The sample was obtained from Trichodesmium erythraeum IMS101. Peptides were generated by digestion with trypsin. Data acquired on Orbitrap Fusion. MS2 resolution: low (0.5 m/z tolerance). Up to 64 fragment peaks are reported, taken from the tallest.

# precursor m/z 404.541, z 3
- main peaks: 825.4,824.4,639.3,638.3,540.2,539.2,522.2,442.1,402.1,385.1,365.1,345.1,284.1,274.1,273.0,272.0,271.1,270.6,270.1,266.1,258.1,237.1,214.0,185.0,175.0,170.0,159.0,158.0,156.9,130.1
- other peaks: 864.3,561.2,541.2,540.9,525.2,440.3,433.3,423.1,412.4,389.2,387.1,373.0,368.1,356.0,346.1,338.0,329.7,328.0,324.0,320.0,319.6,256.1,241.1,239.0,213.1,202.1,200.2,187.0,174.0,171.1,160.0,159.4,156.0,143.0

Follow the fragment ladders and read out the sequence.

The precursor at m/z 404.541, charge 3+, has a neutral mass of 1210.601 Da.

y ions read from the C-terminal end; the starting point is water plus a proton (19.018):
y1 175.0: +156.0 = R
y2 274.1: +99.1 = V
y3 402.1: +128.0 = K/Q
y4 539.2: +137.1 = H
y5 638.3: +99.1 = V
y6 824.4: +186.1 = W
Last y -> MH+ (whole peptide): 387.2 = an unassigned stretch

So far the sequence reads [gap 387.2]WVH(K/Q)VR, with masses in place of the unread parts.

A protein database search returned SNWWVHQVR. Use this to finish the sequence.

Gap 387.2 -> SNW (387.154)
The whole peptide comes to 1210.600 Da, against 1210.601 measured.

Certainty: 0.99
Ions assigned: 175.0 -> y1, 274.1 -> y2, 402.1 -> y3, 539.2 -> y4, 270.1 -> y4²⁺, 638.3 -> y5, 319.6 -> y5²⁺, 824.4 -> y6, 202.1 -> b2, 256.1 -> y2-H2O, 385.1 -> y3-NH3, 522.2 -> y4-NH3, 185.0 -> b2-NH3, 328.0 -> b5-H2O²⁺, 174.0 -> a2, 159.0 -> imm(W), 540.2 -> y4 13C, 639.3 -> y5 13C